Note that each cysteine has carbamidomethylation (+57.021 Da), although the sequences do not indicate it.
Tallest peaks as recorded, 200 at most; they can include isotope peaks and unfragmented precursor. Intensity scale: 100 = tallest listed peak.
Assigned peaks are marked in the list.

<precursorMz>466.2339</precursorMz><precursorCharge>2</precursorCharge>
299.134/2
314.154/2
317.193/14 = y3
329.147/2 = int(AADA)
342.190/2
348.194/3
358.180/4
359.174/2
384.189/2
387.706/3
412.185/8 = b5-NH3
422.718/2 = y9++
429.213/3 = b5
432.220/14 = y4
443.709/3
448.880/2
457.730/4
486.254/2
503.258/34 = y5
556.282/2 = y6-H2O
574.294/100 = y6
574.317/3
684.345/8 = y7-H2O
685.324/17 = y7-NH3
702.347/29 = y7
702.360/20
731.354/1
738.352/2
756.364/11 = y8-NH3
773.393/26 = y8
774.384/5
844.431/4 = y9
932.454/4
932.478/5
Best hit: SAAQAADAAR (0.99)
Mods: none; Formula: C36H62N14O15; Calculated mass: 930.4519 Da; Intensity explained: 80%; Bond coverage: 7 of 9; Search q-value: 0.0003; Observed mass: 930.453 Da; Order taken from the database: A8-R10

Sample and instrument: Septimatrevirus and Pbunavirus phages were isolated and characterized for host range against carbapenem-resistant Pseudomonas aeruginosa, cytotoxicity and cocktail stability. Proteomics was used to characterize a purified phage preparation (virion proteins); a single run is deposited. The proteins were cleaved with trypsin. Instrument = timsTOF HT.